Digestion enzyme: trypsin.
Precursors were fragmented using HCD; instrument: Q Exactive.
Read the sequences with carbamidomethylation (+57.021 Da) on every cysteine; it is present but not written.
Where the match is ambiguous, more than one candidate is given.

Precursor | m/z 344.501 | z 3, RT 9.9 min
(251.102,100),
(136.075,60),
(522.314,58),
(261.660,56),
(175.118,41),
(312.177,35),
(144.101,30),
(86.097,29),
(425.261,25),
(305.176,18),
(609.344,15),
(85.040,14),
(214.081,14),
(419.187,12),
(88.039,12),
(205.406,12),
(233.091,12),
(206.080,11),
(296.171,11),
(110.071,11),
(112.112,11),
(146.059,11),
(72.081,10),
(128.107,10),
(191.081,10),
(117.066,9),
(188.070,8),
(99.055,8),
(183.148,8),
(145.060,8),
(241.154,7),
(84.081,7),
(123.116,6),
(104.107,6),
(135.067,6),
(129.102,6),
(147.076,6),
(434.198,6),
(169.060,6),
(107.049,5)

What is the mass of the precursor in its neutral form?
By the relation M = (m/z − 1.00728) × 3, M is 1030.481 Da.

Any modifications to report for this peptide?
No modification to report.

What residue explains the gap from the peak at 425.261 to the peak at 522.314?
The separation is 97.053, consistent with proline (P) at residue mass 97.053.

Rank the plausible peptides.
{"DYGSSPLHR": "firm, 99%"}

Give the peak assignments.
251.102 a2; 136.075 imm. Y; 522.314 y4; 261.660 y4(2+); 175.118 y1; 312.177 y2; 86.097 imm. L/I; 425.261 y3; 305.176 y5(2+); 609.344 y5; 88.039 a1; 296.171 y5-18(2+); 110.071 imm. H; 117.066 internal-GS-28; 145.060 internal-GS

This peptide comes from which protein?
Polypyrimidine tract-binding protein 1 (Ptbp1, P17225), residues 453 to 461.